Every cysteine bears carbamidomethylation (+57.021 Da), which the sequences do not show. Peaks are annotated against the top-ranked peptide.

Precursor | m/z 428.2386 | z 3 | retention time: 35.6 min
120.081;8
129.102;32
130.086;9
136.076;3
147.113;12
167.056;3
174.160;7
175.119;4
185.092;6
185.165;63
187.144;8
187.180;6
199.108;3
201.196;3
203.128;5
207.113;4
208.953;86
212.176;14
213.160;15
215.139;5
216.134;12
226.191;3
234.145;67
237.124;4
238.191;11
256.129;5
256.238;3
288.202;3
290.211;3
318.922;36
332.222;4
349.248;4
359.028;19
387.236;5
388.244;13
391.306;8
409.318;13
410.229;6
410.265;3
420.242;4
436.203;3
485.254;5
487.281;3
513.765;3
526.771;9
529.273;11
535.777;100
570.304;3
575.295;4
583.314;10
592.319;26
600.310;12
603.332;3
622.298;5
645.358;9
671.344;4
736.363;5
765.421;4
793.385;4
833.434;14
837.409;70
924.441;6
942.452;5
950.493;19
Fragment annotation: 147.113 (y(1)+ +K); 234.145 (y(2)+ +S); 436.203 (y(4)+ +SD); 485.254 (y(8)++); 535.777 (y(9)++ +T); 592.319 (y(10)++ +I); 213.160 (b(2)+ +VI); 129.102 (y(1)-H2O+); 130.086 (y(1)-NH3+); 216.134 (y(2)-H2O+); 526.771 (y(9)-H2O++); 583.314 (y(10)-H2O++); 185.165 (a(2)+); 136.076 (immonium Y)
Candidate: VITYRITSDSK
Reliability: 0.99
Formula: C56H95N15O19
Monoisotopic mass: 1281.6929 Da
Precursor mass error: +0.9 ppm
Intensity explained: 43%
Cleavages seen: 6 of 10
Neutral mass: 1281.694 Da
Residues the ladder does not order: Y4-T7, S8-D9

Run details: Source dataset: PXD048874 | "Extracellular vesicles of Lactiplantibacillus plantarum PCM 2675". The sample: organism: Lactiplantibacillus plantarum; strain: PCM 2675; material: extracellular vesicles; medium: MRS agar. For digestion, trypsin was used. The experiment used Q Exactive HF as its mass spectrometer.